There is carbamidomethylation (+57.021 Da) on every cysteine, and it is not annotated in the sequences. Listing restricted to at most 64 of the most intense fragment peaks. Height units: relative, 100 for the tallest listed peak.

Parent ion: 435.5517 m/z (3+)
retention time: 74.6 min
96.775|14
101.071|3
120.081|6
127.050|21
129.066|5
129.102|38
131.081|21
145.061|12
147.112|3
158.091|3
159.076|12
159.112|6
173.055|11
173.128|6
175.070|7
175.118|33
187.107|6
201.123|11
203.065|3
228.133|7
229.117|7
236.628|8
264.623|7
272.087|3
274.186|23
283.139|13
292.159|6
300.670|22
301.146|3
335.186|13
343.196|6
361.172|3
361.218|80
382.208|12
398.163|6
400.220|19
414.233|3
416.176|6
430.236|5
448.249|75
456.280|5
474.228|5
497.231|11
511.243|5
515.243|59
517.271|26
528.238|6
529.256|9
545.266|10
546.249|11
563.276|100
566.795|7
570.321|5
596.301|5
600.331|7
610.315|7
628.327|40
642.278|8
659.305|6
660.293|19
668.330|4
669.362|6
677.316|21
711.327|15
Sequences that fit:
  GDKVDLNN(deam)SSVR	99%
Mass error: -2.7 ppm
Cleavages seen: 10 of 11
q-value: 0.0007
Neutral mass: 1303.633 Da
Residues whose order the peaks leave open: G1-D2
Annotated peaks:
96.775|14 "?"
101.071|3 "?"
120.081|6 "?"
127.050|21 "?"
129.066|5 "?"
129.102|38 "?"
131.081|21 "?"
145.061|12 "a2"
147.112|3 "?"
158.091|3 "y1-NH3"
159.076|12 "?"
159.112|6 "int. SV-CO"
173.055|11 "b2"
173.128|6 "?"
175.070|7 "int. SS"
175.118|33 "y1"
187.107|6 "int. SV"
201.123|11 "int. DL-CO"
203.065|3 "int. N(deam)S"
228.133|7 "int. LN"
229.117|7 "int. DL"
236.628|8 "?"
264.623|7 "?"
272.087|3 "?"
274.186|23 "y2"
283.139|13 "b3-H2O"
292.159|6 "?"
300.670|22 "?"
301.146|3 "b3"
335.186|13 "?"
343.196|6 "int. DKV"
361.172|3 "?"
361.218|80 "y3"
382.208|12 "b4-H2O"
398.163|6 "?"
400.220|19 "b4"
414.233|3 "?"
416.176|6 "?"
430.236|5 "y4-H2O"
448.249|75 "y4"
456.280|5 "int. KVDL"
474.228|5 "?"
497.231|11 "b5-H2O"
511.243|5 "?"
515.243|59 "b5"
517.271|26 "?"
528.238|6 "?"
529.256|9 "?"
545.266|10 "y5-H2O"
546.249|11 "y5-NH3"
563.276|100 "y5"
566.795|7 "y10^2+"
570.321|5 "?"
596.301|5 "?"
600.331|7 "a6"
610.315|7 "b6-H2O"
628.327|40 "b6"
642.278|8 "?"
659.305|6 "y6-H2O"
660.293|19 "y6-NH3"
668.330|4 "?"
669.362|6 "?"
677.316|21 "y6"
711.327|15 "?"

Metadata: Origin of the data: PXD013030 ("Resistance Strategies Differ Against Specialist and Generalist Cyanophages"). Experimental condition: organism: Synechococcus; treatment: cyanophage infection. Enzymatic digestion was performed using trypsin. For these measurements the instrument was Q Exactive and fragmentation was done by HCD.